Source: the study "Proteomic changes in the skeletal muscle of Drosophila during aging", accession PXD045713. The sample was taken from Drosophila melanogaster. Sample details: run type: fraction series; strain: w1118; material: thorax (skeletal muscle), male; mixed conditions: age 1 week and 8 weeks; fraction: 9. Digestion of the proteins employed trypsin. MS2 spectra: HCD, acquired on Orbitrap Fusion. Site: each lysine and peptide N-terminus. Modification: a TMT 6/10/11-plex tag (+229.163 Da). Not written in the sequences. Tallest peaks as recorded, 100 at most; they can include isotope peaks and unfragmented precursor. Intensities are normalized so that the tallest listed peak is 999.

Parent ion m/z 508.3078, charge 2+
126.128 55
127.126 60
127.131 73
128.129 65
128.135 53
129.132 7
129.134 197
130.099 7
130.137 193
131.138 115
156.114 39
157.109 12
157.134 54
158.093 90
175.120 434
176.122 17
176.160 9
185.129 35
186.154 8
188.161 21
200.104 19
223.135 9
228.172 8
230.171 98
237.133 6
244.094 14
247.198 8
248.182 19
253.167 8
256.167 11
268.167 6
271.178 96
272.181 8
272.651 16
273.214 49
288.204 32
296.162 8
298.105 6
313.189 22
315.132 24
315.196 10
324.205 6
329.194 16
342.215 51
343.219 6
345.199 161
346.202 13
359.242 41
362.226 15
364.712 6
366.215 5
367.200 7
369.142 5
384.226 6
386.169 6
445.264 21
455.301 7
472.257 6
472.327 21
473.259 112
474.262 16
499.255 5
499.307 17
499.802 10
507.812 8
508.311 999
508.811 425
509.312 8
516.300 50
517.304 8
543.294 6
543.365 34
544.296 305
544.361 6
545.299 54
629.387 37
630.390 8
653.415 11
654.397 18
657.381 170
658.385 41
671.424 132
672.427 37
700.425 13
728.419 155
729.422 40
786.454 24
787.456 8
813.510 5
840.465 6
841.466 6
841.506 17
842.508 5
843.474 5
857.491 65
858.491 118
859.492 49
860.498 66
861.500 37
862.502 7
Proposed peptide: DQAIALR
Confidence: toss-up, 50%
Alternative assignments: DQALAIR (toss-up, 50%)
Leucine and isoleucine cannot be told apart here.
Explained peaks under the best match: tag reporter at 126.13 | tag reporter at 127.13 | tag reporter at 127.13 | tag reporter at 128.13 | tag reporter at 128.14 | tag reporter at 129.13 | tag reporter at 129.13 | tag reporter at 130.14 | tag reporter at 131.14 | y1-H2O at 157.11 | internal AI-CO at 157.13 | y1-NH3 at 158.09 | y1 at 175.12 | y1 isotope at 176.12 | internal AI at 185.13 | internal QA at 200.10 | cleaved tag at 230.17 | internal AIA at 256.17 | y2-NH3 at 271.18 | y2-NH3 isotope at 272.18 | y2 at 288.20 | internal QAI at 313.19 | y3-NH3 at 342.22 | y3-NH3 isotope at 343.22 | b1 at 345.20 | b1 isotope at 346.20 | y3 at 359.24 | internal QAIA at 384.23 | a2 at 445.26 | y4-NH3 at 455.30 | y4 at 472.33 | b2 at 473.26 | b2 isotope at 474.26 | prec-H2O++ at 499.31 | prec-NH3++ at 499.80 | prec++ at 508.31 | prec++ isotope at 508.81 | prec++ 2nd isotope at 509.31 | a3 at 516.30 | a3 isotope at 517.30 | y5 at 543.37 | b3 at 544.30 | b3 isotope at 545.30 | a4 at 629.39 | a4 isotope at 630.39 | y6-NH3 at 654.40 | b4 at 657.38 | b4 isotope at 658.39 | y6 at 671.42 | y6 isotope at 672.43 | a5 at 700.43 | b5 at 728.42 | b5 isotope at 729.42 | a6 at 813.51 | b6 at 841.51 | b6 isotope at 842.51